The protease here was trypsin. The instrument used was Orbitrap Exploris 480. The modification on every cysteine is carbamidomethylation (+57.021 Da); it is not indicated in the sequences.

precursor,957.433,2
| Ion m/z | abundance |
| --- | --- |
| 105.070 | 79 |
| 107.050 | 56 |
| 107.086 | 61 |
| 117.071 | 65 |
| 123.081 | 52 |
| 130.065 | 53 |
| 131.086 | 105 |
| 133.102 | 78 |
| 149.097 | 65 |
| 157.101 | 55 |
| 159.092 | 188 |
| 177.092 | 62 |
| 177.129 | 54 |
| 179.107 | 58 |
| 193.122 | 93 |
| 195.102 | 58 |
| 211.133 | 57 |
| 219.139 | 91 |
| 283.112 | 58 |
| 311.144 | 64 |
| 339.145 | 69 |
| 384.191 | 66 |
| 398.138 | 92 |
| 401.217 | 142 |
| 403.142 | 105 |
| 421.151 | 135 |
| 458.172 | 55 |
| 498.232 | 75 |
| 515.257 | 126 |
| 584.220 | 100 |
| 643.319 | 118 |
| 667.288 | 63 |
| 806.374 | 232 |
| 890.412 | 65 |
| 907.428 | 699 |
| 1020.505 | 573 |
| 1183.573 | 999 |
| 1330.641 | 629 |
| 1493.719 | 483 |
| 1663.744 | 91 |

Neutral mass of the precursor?
Neutral mass: 1912.851 Da; formula: (m/z − 1.00728) × 2.

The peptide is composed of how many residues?
14 amino acid residues.

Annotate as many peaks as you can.
- y3 +PER, 401.217
- y4 +N, 515.257
- y5 +Q, 643.319
- y6 +Y, 806.374
- y7 +T, 907.428
- y8 +I, 1020.505
- y9 +Y, 1183.573
- y10 +F, 1330.641
- y11 +Y, 1493.719
- b3 +WSM(ox), 421.151
- b4 +Y, 584.220
- y3-NH3, 384.191
- y4-NH3, 498.232
- y7-NH3, 890.412
- b3-H2O, 403.142
- b5-CH4SO, 667.288
- int. SM(ox)Y, 398.138
- int. M(ox)YF, 458.172
- W immonium, 159.092

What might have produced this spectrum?
WSM(ox)YFYITYQNPER - 99%

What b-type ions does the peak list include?
b3 and b4.

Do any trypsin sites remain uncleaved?
Missed cleavages: none.

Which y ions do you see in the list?
y3, y4, y5, y6, y7, y8, y9, y10 and y11.